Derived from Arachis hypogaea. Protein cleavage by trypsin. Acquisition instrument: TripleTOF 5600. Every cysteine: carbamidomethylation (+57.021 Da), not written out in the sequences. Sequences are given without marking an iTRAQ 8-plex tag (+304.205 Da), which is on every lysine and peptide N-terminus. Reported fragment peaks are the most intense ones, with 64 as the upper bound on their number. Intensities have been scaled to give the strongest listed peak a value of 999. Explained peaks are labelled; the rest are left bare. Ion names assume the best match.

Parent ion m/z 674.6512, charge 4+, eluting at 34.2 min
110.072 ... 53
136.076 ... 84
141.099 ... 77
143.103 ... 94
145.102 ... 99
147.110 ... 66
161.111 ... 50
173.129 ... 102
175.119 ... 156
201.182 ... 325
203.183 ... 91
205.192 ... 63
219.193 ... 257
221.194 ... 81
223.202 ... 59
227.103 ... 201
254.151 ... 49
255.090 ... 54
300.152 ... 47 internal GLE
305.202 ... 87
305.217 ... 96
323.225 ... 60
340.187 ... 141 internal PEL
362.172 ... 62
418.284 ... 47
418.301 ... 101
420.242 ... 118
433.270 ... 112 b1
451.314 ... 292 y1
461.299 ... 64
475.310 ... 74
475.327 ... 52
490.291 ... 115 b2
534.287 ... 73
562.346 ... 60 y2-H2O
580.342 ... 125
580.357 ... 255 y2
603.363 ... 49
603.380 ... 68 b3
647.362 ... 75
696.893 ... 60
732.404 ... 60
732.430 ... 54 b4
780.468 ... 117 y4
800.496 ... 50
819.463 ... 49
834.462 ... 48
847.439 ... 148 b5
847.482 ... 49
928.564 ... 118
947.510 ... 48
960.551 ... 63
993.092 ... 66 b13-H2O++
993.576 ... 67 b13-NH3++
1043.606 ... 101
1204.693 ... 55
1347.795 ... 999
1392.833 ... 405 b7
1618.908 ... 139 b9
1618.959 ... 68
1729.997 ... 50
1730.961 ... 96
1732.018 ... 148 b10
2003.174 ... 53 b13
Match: QGLEN(deam)LKPELLASIEK
Certainty: confident
PTMs: deamidation on N5
Formula: C100[13C]21H207N28[15N]3O36
Cleavages seen: 12 of 15
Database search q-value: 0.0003